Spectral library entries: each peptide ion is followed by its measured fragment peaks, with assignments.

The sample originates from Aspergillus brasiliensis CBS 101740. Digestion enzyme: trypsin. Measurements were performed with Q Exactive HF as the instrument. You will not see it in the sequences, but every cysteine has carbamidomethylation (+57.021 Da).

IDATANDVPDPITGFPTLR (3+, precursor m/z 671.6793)
159.09 <41> 172.41 <44> 175.12 <158> [y1] 183.15 <243> [internal PI-CO] 185.09 <51> [internal PD-CO]
189.09 <53> 201.12 <78> [a2] 211.14 <101> [internal PI] 212.02 <41> 213.09 <213> [internal PD]
229.12 <100> [b2] 243.66 <69> [y4++] 294.18 <57> 300.16 <67> [b3] 301.12 <45> [internal AND]
329.15 <53> [internal NDV] 341.15 <92> 355.07 <53> 362.84 <45> 385.26 <101>
402.16 <49> [internal TAND] 469.27 <67> [y4-NH3] 486.30 <351> [y4] 492.29 <52> [y9-H2O++] 600.34 <173>
622.42 <47> 633.37 <86> [y5] 661.34 <95> 690.39 <443> [y6] 699.41 <76>
701.31 <110> [b7] 759.85 <50> 782.38 <55> 783.35 <71> [b8-NH3] 791.44 <999> [y7]
800.36 <62> 855.45 <54> 904.53 <85> [y8] 905.51 <47> 912.94 <65>
1001.58 <276> [y9] 1002.57 <181> 1003.59 <67> 1012.45 <91> [b10] 1100.43 <81>
1213.66 <89> [y11] 1214.65 <49>
Chance of being right: 0.99

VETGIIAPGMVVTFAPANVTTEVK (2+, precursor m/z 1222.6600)
202.63 <50> 229.12 <60> [b2] 272.16 <172> [internal TGI] 272.34 <47> 282.22 <42>
284.20 <66> [internal GII] 286.12 <67> [internal PGM] 293.35 <60> 297.18 <63> 302.57 <145>
344.26 <52> 357.20 <88> 371.23 <69> 383.19 <75> 385.19 <164> [internal PGMV]
387.19 <137> [b4] 401.20 <184> [internal ETGI] 415.21 <46> 440.21 <63> 455.25 <62>
456.28 <100> 458.23 <78> 465.15 <47> 472.27 <153> [a5] 476.27 <55> [y4]
482.26 <67> [b5-H2O] 484.26 <137> [internal PGMVV] 500.27 <215> [b5] 514.29 <77> 526.29 <63>
553.30 <111> 567.31 <85> 571.31 <141> 577.32 <101> [y5] 585.32 <105>
595.35 <72> [b6-H2O] 613.36 <68> [b6] 666.38 <56> [b7-H2O] 684.39 <170> [b7] 712.94 <52>
713.34 <56> 785.39 <93> 790.44 <55> [y7] 803.41 <113> 958.52 <705> [y9]
1029.56 <296> [y10] 1176.61 <201> [y11] 1277.67 <364> [y12] 1376.74 <285> [y13] 1475.80 <109> [y14]
1476.80 <135> [y14 13C] 1663.86 <112> [y16] 1742.88 <79> [y17-H2O] 1760.93 <999> [y17] 1831.98 <229> [y18]
1832.93 <168> 1946.04 <63>
Chance of being right: 0.99